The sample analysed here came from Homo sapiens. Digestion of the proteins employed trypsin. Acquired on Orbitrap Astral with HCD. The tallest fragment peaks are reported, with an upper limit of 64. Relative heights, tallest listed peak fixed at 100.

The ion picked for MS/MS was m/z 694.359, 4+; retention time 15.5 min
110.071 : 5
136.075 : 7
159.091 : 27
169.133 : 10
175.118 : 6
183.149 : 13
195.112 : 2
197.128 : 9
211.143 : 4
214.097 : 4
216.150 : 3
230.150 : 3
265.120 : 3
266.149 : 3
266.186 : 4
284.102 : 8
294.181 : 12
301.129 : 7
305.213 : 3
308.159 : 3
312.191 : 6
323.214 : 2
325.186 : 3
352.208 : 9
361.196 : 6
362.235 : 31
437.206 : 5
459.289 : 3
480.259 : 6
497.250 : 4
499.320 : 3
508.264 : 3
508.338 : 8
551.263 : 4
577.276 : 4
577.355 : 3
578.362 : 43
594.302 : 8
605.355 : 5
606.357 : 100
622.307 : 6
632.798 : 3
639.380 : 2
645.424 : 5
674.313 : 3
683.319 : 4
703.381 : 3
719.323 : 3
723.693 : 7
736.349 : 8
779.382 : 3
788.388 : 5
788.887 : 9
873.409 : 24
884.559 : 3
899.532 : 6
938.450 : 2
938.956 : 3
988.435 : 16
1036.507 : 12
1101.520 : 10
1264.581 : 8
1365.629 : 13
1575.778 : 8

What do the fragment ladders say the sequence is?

The uncharged mass of the precursor at m/z 694.359 (4+) is 2773.407 Da.

Take water plus a proton (19.018) as the start and read the y series from the C-terminus:
y1 175.118: +156.100 = R
y2 361.196: +186.078 = W
y3 508.264: +147.068 = F
y4 622.307: +114.043 = N
y5 736.349: +114.042 = N
y6 873.409: +137.060 = H
y7 988.435: +115.026 = D
y8 1101.520: +113.085 = L/I
y9 1264.581: +163.061 = Y
y10 1365.629: +101.048 = T
y12 1575.778: +210.149 = a gap, perhaps L/I + P
What remains between the final y ion and the whole peptide (MH+)? 1198.64 = an unassigned stretch

b ladder, starting at 1.007 for a proton, read from the N-terminus:
b1 362.235: +361.228 = G with the terminal +304.21
b2 459.289: +97.054 = P
b3 606.357: +147.068 = F
b? 899.532: +293.175 = a gap, perhaps H + R

b 899.532 plus y 1575.778 differs from the neutral mass plus two protons by 300.11 = a gap, perhaps H + Y, or N + W

Sequence with mass gaps: [+304.2071]-GPF<gap 293.175><gap 300.11><gap 210.149>TYLDHNNFWR. Any L could be I.

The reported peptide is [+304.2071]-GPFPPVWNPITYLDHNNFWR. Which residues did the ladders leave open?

293.175: PPV, 293.174 by calculation
300.11: WN, 300.122 by calculation
210.149: PI, 210.137 by calculation
Calculated mass 2773.409 Da; observed 2773.407 Da.

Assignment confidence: 99%
Ions assigned: 110.071 imm. H; 136.075 imm. Y; 159.091 imm. W; 169.133 internal PV-CO; 175.118 y1; 183.149 internal PI-CO; 195.112 internal PP; 197.128 internal PV; 211.143 internal PI; 265.120 internal TY; 294.181 internal PPV; 301.129 internal WN; 305.213 cleaved tag; 312.191 internal PIT; 325.186 internal NPI; 361.196 y2; 362.235 b1; 437.206 y6²⁺; 459.289 b2; 480.259 internal PPVW; 497.250 internal PVWN; 508.264 y3; 551.263 y8²⁺; 578.362 a3; 594.302 internal PPVWN; 606.357 b3; 622.307 y4; 632.798 y9²⁺; 674.313 y10-H2O²⁺; 683.319 y10²⁺; 719.323 y5-NH3; 723.693 y17³⁺; 736.349 y5; 779.382 y12-H2O²⁺; 788.388 y12²⁺; 788.887 y12²⁺ iso1; 873.409 y6; 899.532 b6; 938.450 y14²⁺; 938.956 y14²⁺ iso1; 988.435 y7; 1036.507 y16²⁺; 1101.520 y8; 1264.581 y9; 1365.629 y10; 1575.778 y12